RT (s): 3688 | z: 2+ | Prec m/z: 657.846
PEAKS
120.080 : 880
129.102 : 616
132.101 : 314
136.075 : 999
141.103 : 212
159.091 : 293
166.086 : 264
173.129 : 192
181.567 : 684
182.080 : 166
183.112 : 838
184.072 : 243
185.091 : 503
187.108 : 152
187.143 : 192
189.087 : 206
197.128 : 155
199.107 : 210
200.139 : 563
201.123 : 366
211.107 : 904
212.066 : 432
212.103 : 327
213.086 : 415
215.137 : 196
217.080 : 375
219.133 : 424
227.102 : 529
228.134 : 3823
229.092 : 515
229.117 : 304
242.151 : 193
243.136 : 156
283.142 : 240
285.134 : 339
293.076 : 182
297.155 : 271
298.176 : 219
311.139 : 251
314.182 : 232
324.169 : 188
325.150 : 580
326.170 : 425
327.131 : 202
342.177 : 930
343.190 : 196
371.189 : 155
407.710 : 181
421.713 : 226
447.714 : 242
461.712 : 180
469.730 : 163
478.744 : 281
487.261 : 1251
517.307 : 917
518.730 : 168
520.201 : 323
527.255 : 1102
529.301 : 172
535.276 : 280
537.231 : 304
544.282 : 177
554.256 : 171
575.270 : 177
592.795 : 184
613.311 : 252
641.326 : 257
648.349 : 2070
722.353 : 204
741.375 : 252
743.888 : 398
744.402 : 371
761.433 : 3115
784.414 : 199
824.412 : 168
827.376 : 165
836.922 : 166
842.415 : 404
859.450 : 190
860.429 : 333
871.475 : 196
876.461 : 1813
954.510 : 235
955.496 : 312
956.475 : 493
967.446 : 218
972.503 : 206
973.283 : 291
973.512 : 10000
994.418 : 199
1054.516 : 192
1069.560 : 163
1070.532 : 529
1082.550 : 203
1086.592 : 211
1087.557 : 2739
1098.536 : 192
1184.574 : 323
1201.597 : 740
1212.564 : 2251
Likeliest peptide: LNNPDIMRQTL [0.99]
Modified residues: none
Elemental formula: C55H95N17O18S
Intensity explained: 64%
Ion assignments: 132.10 = y1 | 185.09 = int. PD-CO | 200.14 = a2 | 201.12 = int. DI-CO | 211.11 = b2-NH3 | 212.10 = int. NP | 213.09 = int. PD | 215.14 = y2-H2O | 228.13 = b2 | 229.09 = int. NN | 229.12 = int. DI | 314.18 = a3 | 324.17 = b3-H2O | 325.15 = b3-NH3 | 326.17 = int. PDI | 327.13 = int. NPD | 342.18 = b3 | 478.74 = y8-NH3^2+ | 487.26 = y8^2+ | 517.31 = y4 | 535.28 = y9-H2O^2+ | 537.23 = b5-NH3 | 544.28 = y9^2+ | 554.26 = b5 | 592.80 = y10-NH3^2+ | 613.31 = int. PDIMR | 648.35 = y5 | 741.38 = int. PDIMRQ | 744.40 = y6-NH3 | 761.43 = y6 | 876.46 = y7 | 955.50 = y8-H2O | 973.51 = y8 | 1070.53 = y9-NH3 | 1082.55 = b9 | 1087.56 = y9 | 1184.57 = y10-NH3 | 1201.60 = y10

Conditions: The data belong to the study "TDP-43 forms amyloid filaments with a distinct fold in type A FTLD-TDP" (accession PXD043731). Sample species: Homo sapiens. The peptides result from digestion with chymotrypsin. Spectra from Orbitrap Eclipse, fragmentation method HCD.